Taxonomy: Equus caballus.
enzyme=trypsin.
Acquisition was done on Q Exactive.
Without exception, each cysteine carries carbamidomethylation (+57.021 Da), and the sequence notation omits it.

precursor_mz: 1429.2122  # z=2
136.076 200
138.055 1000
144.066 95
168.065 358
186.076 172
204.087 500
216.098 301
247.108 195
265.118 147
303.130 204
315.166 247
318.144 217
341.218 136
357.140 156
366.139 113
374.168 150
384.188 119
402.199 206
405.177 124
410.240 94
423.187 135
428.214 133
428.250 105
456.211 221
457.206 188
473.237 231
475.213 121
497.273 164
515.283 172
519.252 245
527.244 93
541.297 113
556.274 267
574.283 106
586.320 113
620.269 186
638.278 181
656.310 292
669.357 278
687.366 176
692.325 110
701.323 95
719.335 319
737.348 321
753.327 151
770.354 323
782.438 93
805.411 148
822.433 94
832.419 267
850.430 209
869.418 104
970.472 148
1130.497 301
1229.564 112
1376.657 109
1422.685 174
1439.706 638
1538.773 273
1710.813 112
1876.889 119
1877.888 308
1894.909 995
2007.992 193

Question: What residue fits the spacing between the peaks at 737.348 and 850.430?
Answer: Peak-to-peak difference 113.082; matches leucine or isoleucine (L/I), residue mass 113.084.

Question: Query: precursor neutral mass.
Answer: 2856.410 Da, which is the difference m/z − 1.00728 multiplied by 2.

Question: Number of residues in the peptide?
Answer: Length: 27 residues.

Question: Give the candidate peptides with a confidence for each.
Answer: YTASSQVLLPSGDVPLVCTVNHSNGNK
Posterior probability: 99%

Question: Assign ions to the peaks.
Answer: 136.076: immonium Y; 216.098: internal SQ; 247.108: b2-H2O; 265.118: b2; 303.130: internal SSQ; 315.166: internal SQV; 318.144: b3-H2O; 341.218: internal QVL; 357.140: internal PSGD; 374.168: internal ASSQ; 402.199: internal SSQV; 405.177: b4-H2O; 423.187: b4; 428.250: internal SQVL; 456.211: internal PSGDV; 519.252: y5; 620.269: b6-H2O; 638.278: b6; 656.310: y6; 719.335: b7-H2O; 737.348: b7; 753.327: y7-NH3; 770.354: y7; 822.433: a8; 832.419: b8-H2O; 850.430: b8; 869.418: y8; 970.472: y9; 1130.497: y10; 1229.564: y11; 1422.685: y13-NH3; 1439.706: y13; 1538.773: y14; 1710.813: y16; 1876.889: y18-H2O; 1877.888: y18-NH3; 1894.909: y18; 2007.992: y19

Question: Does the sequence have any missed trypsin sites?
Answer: Missed sites: 0.

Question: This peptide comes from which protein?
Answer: Ig mu chain C region (IGHM, A0A3Q2H908), residues 196 to 222.